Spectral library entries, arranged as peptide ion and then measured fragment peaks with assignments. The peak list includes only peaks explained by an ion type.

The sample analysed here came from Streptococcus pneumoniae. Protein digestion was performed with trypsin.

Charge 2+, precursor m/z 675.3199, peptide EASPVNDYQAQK
129.102|17 y1-H2O+
169.133|22 PV-CO internal
197.129|12 PV internal
201.087|20 b2+
346.209|21 y3+
531.766|60 y9++
637.333|17 y5+
866.400|100 y7+
965.469|33 y8+
1062.520|58 y9+
1149.547|31 y10+
Est. probability: 0.99

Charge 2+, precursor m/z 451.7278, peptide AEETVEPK
129.103|11 y1-H2O+
173.092|87 a2+
201.087|35 b2+
226.155|11 y2-H2O+
229.118|5 VE internal
244.166|100 y2+
355.198|34 y3-H2O+
373.209|18 y3+
459.209|8 EETV internal
472.278|7 y4+
573.325|27 y5+
684.357|21 y6-H2O+
702.368|60 y6+
813.403|6 y7-H2O+
Est. probability: 0.99

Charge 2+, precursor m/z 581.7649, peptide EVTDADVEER
175.119|10 y1+
201.124|52 a2+
211.108|11 b2-H2O+
217.082|10 TD internal
229.118|14 b2+
304.162|11 y2+
433.205|21 y3+
532.275|27 y4+
647.301|34 y5+
718.338|49 y6+
833.364|45 y7+
934.411|100 y8+
Est. probability: 0.99